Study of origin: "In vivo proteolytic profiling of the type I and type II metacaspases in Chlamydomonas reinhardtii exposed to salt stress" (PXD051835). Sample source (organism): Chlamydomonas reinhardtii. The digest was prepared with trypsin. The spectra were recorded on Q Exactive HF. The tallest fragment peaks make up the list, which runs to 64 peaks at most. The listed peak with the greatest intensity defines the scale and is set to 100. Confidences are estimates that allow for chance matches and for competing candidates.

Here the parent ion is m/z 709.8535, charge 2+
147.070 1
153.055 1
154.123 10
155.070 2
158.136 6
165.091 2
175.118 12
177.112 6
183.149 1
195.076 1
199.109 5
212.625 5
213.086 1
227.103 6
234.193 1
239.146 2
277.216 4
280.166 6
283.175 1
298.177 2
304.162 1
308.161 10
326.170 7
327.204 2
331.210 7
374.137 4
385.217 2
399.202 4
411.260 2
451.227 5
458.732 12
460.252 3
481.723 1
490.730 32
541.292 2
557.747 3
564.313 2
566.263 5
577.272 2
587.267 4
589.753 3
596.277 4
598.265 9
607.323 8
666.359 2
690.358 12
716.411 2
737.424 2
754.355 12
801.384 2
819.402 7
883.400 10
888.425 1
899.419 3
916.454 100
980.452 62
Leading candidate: [Gln->pyro-Glu]-QTLLPEM[Oxidation]FEGVR
Assignment confidence: 99%
Elemental formula: C63H99N15O20S
Calculated monoisotopic mass: 1417.6912 Da
Matched intensity: 71%
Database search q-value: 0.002
Protein's organism: Chlamydomonas reinhardtii
Stretches of unproven order: Q1-T2, G10-V11
Identified fragments:
m/z 175.118: y1
m/z 195.076: b2-H2O
m/z 213.086: b2
m/z 298.177: a3
m/z 308.161: b3-H2O
m/z 326.170: b3
m/z 331.210: y3
m/z 374.137: internal PEM[Oxidation]
m/z 458.732: y8-CH4SO++
m/z 460.252: y4
m/z 481.723: y8-H2O++
m/z 490.730: y8++
m/z 607.323: y5
m/z 690.358: y6-CH4SO
m/z 754.355: y6
m/z 819.402: y7-CH4SO
m/z 883.400: y7
m/z 916.454: y8-CH4SO
m/z 980.452: y8